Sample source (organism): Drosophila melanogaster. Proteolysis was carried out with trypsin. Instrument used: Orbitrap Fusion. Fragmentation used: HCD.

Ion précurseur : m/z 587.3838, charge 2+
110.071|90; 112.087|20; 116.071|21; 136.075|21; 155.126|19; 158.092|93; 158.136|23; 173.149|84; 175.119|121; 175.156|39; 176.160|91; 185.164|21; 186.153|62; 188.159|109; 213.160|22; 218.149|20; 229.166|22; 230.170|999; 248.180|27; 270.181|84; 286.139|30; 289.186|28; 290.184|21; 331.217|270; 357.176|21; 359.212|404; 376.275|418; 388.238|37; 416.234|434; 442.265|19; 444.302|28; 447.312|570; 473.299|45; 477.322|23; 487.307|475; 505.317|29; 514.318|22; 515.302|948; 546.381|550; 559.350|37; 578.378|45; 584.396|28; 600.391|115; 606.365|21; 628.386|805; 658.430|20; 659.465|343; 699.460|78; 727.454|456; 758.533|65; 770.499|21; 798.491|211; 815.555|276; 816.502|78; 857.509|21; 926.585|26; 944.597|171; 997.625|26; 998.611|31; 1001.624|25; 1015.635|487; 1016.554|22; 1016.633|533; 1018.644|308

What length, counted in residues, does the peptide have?
7 residues.

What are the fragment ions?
{"376.275": "y1", "447.312": "y2", "546.381": "y3", "659.465": "y4", "758.533": "y5", "815.555": "y6", "359.212": "b1", "416.234": "b2", "515.302": "b3", "628.386": "b4", "727.454": "b5", "798.491": "b6", "331.217": "a1", "388.238": "a2", "487.307": "a3", "600.391": "a4", "699.460": "a5", "770.499": "a6", "578.378": "p-H2O^2", "185.164": "internal-VI-CO", "213.160": "internal-VI", "270.181": "internal-GVI", "230.170": "cleaved tag"}

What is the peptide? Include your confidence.
(tmt)-EGVIVAK(tmt)
Estimated confidence: 0.85
Not ruled out: (tmt)-EGVLVAK(tmt) (confidence 0.15)
The I/L forms fit the peaks equally well.

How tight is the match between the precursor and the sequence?
From the calculated m/z, 587.3840, an error of -0.3 ppm follows.

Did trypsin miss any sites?
None present.

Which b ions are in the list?
b1, b2, b3, b4, b5 and b6.